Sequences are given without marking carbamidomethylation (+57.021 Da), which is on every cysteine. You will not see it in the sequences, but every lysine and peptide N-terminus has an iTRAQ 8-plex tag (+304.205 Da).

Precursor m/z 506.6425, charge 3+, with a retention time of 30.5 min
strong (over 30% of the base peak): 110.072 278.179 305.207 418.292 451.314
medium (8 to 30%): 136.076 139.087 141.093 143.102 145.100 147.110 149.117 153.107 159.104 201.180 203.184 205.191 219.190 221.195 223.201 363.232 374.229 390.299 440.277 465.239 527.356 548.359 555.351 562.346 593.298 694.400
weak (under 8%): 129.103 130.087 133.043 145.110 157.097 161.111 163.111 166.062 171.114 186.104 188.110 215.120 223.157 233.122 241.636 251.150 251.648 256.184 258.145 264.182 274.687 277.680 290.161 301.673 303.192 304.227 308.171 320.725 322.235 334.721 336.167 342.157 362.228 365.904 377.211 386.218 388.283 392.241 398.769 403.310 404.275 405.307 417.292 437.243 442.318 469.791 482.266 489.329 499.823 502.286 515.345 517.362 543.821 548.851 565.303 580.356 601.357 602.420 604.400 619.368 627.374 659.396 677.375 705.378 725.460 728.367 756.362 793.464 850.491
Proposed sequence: IHLGVNEK (prob. 0.99)
Mods: only the fixed ones; Error: -8.6 ppm; Share of listed intensity explained: 40%; Backbone bonds with an ion: 7 of 7; Neutral mass: 1516.906 Da
Fragment matches: 418.292 = b1, 278.179 = b2++, 110.072 = imm(H), 451.314 = y1, 555.351 = b2, 363.232 = b4++, 562.346 = y2-H2O, 390.299 = a1, 694.400 = y3, 527.356 = a2, 334.721 = b3++, 850.491 = y5, 580.356 = y2, 677.375 = y3-NH3, 725.460 = b4, 793.464 = y4, 469.791 = b6++, 308.171 = int. HLG

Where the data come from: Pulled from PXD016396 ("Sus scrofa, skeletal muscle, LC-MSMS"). Organism: Sus scrofa domesticus. The sample: run type: fraction series; strain: Duroc x Landrace x Large White crossbred; material: longissimus dorsi skeletal muscle; multiplexed diets: control (1.31% lysine), lysine deficiency (0.83% lysine), lysine rescue, pooled reference; fraction: 14. Proteins were digested with trypsin. Peptides were fragmented with HCD and the spectra were recorded on Orbitrap Fusion.